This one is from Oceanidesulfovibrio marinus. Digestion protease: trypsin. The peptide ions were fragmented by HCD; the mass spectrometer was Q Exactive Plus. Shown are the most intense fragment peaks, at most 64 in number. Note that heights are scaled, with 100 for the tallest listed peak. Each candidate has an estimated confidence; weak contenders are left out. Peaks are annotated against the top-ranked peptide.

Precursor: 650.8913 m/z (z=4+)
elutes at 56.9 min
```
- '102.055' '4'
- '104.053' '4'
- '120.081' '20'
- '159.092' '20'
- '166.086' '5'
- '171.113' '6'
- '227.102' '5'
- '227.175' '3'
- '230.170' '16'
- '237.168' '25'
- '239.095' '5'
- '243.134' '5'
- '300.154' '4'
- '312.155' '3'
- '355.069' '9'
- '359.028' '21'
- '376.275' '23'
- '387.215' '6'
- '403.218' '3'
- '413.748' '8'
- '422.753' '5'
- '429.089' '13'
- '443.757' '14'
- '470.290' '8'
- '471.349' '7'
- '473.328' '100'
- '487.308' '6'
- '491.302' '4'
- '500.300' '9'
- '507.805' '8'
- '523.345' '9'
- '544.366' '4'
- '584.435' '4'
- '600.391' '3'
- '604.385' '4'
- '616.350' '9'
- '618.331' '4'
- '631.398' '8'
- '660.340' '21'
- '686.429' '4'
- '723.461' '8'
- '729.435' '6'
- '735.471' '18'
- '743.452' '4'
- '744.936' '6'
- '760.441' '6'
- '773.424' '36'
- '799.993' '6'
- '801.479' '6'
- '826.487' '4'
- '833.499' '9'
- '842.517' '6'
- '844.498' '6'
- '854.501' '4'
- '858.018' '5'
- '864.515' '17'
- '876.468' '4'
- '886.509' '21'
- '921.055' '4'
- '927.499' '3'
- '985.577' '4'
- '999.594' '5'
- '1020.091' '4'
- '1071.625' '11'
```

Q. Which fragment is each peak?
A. 102.055 (imm. E), 227.175 (int II), 230.170 (intact tag), 237.168 (y2++), 243.134 (int EI), 376.275 (y1), 471.349 (int LK(+229.16)), 473.328 (y2), 487.308 (int K(+229.16)E), 544.366 (y3), 584.435 (int LLK(+229.16)), 600.391 (int LK(+229.16)E), 616.350 (int K(+229.16)EE), 631.398 (y4), 660.340 (b4), 729.435 (int LK(+229.16)EE), 735.471 (b9++), 744.936 (y9++), 760.441 (y5), 773.424 (b5), 799.993 (b10++), 801.479 (y10++), 858.018 (y11++), 864.515 (b11++), 886.509 (b6), 921.055 (b12++), 985.577 (b13++), 999.594 (b7), 1020.091 (b14-H2O++)

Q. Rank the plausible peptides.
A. (+229.16)-VDSEIILLK(+229.16)EELESAPK(+229.16)
Posterior probability: 99%